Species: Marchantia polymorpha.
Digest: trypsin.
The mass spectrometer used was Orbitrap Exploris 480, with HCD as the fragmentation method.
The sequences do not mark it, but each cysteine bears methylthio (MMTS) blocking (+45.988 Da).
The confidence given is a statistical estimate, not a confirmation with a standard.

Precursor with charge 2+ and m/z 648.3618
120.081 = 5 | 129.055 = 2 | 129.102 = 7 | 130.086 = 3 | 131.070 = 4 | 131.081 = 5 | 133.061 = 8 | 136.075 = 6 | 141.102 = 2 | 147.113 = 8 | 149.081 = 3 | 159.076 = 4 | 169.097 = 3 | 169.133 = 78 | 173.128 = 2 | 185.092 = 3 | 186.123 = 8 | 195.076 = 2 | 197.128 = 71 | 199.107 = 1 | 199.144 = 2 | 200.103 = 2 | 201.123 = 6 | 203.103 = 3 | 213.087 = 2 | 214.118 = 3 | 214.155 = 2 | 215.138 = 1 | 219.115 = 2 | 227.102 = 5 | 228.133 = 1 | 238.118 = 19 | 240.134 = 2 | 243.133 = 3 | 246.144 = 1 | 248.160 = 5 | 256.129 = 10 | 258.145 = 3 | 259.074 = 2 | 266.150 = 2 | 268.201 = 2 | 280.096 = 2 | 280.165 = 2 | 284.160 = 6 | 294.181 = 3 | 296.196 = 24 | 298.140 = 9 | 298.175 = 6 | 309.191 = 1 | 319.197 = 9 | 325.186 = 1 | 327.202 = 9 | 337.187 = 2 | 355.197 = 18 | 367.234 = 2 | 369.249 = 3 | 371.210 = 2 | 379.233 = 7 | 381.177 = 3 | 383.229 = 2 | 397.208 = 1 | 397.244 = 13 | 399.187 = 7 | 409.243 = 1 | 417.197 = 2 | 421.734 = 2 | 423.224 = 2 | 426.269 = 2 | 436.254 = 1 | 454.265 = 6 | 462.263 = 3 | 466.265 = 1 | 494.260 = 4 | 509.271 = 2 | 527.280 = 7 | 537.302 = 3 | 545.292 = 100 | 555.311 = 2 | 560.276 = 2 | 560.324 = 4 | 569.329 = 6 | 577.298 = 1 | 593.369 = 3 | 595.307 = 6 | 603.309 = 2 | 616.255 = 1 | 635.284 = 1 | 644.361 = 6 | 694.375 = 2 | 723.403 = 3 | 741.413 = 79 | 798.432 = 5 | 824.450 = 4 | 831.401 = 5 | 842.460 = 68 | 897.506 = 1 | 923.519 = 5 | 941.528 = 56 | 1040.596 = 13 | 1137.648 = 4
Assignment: ASPVVTPVPEATK
ID confidence: secure, 99%
PTMs: none
Formula: C58H98N14O19
Monoisotopic mass: 1294.7133 Da
Precursor error: -3.3 ppm
Organism: Marchantia polymorpha
Fragment annotation: 129.10: y1-H2O, 130.09: y1-NH3, 131.08: a2, 147.11: y1, 159.08: b2, 169.13: internal PV-CO, 173.13: internal VT-CO, 185.09: internal SP, 197.13: internal PV, 199.11: internal TP, 199.14: internal VV, 201.12: internal VT, 227.10: internal PE, 228.13: a3, 238.12: b3-H2O, 248.16: y2, 256.13: b3, 266.15: internal SPV-H2O, 280.17: internal VTP-H2O, 284.16: internal SPV, 294.18: internal PVP, 296.20: internal PVV, 298.14: internal PEA, 298.18: internal VTP, 319.20: y3, 327.20: a4, 337.19: b4-H2O, 355.20: b4, 371.21: y7²⁺, 383.23: internal SPVV, 397.21: internal VPEA, 397.24: internal PVVT, 399.19: internal PEAT, 421.73: y8²⁺, 423.22: internal PVPE, 426.27: a5, 436.25: b5-H2O, 454.27: b5, 462.26: y9-H2O²⁺, 494.26: internal PVPEA, 527.28: y5-H2O, 537.30: b6-H2O, 545.29: y5, 555.31: b6, 560.32: y11-H2O²⁺, 569.33: y11²⁺, 593.37: internal PVVTPV, 595.31: internal PVPEAT, 644.36: y6, 723.40: y7-H2O, 741.41: y7, 824.45: y8-H2O, 842.46: y8, 923.52: y9-H2O, 941.53: y9, 1040.60: y10, 1137.65: y11